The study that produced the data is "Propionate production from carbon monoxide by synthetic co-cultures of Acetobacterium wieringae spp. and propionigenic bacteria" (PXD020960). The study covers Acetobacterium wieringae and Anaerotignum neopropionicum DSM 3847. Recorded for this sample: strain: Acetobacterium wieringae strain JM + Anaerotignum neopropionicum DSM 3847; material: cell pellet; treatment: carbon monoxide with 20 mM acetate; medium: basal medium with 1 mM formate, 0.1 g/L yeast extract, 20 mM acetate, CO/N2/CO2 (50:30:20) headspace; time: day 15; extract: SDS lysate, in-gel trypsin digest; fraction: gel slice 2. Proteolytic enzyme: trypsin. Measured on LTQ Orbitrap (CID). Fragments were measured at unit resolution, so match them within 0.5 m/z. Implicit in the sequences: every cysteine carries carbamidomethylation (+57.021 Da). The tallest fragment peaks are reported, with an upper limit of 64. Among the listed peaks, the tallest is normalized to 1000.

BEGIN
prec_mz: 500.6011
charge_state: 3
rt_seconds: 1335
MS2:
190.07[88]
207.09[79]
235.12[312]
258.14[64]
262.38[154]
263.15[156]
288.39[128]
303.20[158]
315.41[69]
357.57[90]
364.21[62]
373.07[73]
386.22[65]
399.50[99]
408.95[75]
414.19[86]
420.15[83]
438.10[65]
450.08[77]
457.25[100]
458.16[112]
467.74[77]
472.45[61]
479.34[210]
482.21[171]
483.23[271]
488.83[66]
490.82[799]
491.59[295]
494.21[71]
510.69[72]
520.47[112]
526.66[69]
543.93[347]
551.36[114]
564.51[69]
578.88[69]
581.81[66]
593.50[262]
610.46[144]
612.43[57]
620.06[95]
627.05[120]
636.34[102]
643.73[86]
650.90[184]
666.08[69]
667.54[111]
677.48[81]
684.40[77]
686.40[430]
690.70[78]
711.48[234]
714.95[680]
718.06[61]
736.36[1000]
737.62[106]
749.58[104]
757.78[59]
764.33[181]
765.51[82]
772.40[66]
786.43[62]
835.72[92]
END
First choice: AGADVLVAHM[Oxidation]GLTTK [99%]
Monoisotopic mass: 1498.7814 Da
Bonds covered: 6 of 14
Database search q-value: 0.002
Protein: Phosphoenolpyruvate hydrolase family protein (ACWI_08350, A0A1F2PK07)
Residues: 174-188
Taxon: Acetobacterium wieringae
Order not shown by the fragments: L6-T13, T14-K15
Assigned peaks:
  414.19 b5
  458.16 y13+++
  482.21 b10-H2O++
  543.93 y10++
  593.50 y11++
  627.05 b13++
  650.90 y12++
  677.48 b14++ or y13-H2O++
  686.40 y13++
  714.95 y14++